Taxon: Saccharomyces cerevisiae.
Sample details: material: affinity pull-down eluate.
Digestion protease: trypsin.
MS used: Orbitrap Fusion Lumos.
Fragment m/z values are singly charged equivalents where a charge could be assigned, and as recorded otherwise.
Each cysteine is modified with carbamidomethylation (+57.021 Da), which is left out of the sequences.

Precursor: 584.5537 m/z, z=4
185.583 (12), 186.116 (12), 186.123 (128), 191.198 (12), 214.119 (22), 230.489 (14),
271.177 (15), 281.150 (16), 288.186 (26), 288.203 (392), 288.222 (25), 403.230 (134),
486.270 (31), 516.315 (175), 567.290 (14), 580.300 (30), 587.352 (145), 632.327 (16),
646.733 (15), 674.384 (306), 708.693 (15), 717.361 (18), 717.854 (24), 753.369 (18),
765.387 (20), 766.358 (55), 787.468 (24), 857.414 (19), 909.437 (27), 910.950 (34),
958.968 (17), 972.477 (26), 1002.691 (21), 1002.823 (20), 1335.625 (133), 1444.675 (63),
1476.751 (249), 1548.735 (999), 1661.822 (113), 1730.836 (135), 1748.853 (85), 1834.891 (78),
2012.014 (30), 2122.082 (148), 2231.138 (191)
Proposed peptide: NVNNTLVILNSVNDLSALDLR + a calcium ion in place of two protons (+37.947 Da) (site open)
Assignment confidence: low
Neutral mass: 2334.186 Da
Interpreted peaks: y2 288.203; y3 403.230; y4 516.315; y5 587.352; y6 674.384; y7 787.468; y19 2122.082; b2 214.119; b14 1548.735; b15 1661.822; b16 1748.853; y2-17 271.177; b16-18 1730.836; a2 186.123; precursor-17^4+ 580.300